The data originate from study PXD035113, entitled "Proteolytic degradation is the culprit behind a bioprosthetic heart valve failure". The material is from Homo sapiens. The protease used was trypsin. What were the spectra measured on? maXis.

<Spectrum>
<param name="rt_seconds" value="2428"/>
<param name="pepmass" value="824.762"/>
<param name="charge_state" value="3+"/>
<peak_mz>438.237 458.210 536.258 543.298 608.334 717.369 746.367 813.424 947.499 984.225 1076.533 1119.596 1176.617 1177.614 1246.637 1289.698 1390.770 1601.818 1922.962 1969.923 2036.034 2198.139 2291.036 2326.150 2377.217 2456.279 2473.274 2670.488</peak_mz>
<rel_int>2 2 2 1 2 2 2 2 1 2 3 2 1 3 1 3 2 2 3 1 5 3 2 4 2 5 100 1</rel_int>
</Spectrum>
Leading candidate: YRTDTGFLQTLGHNLFGIYQK
Probability: 90%
Runners-up: -
Protein: Intelectin-1 (ITLN1, Q8WWA0) | Residues: 169-189 | Organism: Homo sapiens | Precursor neutral mass: 2471.264 Da
Matched peaks:
| m/z | ion |
|---|---|
| 438.237 | y3 |
| 608.334 | y5 |
| 1119.596 | y9 |
| 1176.617 | y10 |
| 1289.698 | y11 |
| 1390.770 | y12 |
| 2198.139 | b19 |
| 2326.150 | b20 |